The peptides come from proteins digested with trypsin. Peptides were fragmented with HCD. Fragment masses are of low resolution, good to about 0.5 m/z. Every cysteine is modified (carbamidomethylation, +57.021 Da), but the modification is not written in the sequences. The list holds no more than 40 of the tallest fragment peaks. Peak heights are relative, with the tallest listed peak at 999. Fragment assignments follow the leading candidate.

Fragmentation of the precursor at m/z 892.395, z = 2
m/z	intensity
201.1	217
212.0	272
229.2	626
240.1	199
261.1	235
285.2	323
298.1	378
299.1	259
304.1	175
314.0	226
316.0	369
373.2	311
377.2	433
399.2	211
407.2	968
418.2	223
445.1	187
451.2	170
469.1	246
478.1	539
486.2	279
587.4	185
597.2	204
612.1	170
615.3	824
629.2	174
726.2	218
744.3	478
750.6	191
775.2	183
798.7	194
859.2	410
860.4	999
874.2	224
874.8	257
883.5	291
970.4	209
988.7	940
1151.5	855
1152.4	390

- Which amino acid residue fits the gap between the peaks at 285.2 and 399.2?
  The separation is 114.0, consistent with asparagine (N) at residue mass 114.0.

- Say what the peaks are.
  377.2 y3
478.1 y4
615.3 y5
744.3 y6
1151.5 y9
750.6 y12(2+)
285.2 b3
399.2 b4
486.2 b5
597.2 y5-H2O
970.4 y8-H2O
469.1 b5-NH3
883.5 parent-H2O(2+)
1152.4 y9+i

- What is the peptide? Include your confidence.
  AVNNSFYEDEHTTEK
Confidence: 99%